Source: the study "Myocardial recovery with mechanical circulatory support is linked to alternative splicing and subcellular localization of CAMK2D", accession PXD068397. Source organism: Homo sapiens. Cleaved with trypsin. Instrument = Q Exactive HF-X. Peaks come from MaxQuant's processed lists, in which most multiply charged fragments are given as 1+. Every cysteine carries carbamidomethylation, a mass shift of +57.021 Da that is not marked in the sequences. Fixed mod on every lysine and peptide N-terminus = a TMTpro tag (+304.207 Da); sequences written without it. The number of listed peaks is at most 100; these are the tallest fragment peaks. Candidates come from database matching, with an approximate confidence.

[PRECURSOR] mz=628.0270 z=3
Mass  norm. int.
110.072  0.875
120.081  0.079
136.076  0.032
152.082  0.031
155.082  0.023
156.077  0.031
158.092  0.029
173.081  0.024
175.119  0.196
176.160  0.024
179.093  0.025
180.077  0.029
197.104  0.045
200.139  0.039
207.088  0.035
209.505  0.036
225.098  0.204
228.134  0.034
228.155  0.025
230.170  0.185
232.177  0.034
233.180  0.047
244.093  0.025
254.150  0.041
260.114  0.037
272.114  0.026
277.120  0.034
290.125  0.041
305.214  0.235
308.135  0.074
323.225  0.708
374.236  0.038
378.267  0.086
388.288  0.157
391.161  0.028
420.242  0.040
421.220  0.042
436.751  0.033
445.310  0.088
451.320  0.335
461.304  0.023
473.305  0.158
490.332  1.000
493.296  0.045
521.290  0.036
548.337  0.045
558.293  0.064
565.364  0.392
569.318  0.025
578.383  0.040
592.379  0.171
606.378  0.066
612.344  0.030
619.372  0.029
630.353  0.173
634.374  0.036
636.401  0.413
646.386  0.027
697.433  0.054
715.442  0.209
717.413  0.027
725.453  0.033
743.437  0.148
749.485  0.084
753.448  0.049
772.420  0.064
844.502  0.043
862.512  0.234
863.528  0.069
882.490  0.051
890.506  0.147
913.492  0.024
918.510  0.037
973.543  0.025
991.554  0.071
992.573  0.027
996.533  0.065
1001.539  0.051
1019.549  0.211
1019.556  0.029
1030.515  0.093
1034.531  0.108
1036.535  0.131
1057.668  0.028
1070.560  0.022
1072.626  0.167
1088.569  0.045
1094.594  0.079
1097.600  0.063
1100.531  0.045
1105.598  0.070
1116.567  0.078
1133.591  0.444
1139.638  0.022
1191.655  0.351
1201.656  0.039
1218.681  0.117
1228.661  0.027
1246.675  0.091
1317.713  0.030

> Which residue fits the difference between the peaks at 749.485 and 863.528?
The residue matching the gap of 114.043 is asparagine (N), residue mass 114.043.

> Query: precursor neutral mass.
Neutral mass = 3 × (m/z − 1.00728) = 1881.059 Da.

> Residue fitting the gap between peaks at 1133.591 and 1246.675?
Gap of 113.084 observed, consistent with residue mass 113.084 for leucine or isoleucine (L/I).

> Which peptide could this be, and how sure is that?
- HSTIFENLANK	0.99

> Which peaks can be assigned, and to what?
110.07 -> immonium H, 120.08 -> immonium F, 305.21 -> whole tag, 391.16 -> int FEN, 436.75 -> b5-H2O^2, 451.32 -> y1, 548.34 -> y2-NH3, 558.29 -> b7-H2O^2, 565.36 -> y2, 612.34 -> b3-H2O, 619.37 -> y3-NH3, 630.35 -> b3, 636.40 -> y3, 715.44 -> a4, 743.44 -> b4, 749.49 -> y4, 862.51 -> a5, 863.53 -> y5, 890.51 -> b5, 991.55 -> a6, 992.57 -> y6, 1001.54 -> b6-H2O, 1019.55 -> b6, 1105.60 -> a7, 1116.57 -> b7-NH3, 1133.59 -> b7, 1139.64 -> y7, 1218.68 -> a8, 1228.66 -> b8-H2O, 1246.68 -> b8, 1317.71 -> b9

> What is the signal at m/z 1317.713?
The identity of the m/z 1317.713 peak is b9: the first 9 residues (HSTIFENLA), charge 1+.

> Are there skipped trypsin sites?
It has none.

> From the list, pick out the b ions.
b3, b4, b5, b6, b7, b8 and b9.

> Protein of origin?
Serotransferrin (TF, P02787), residues 226 to 236.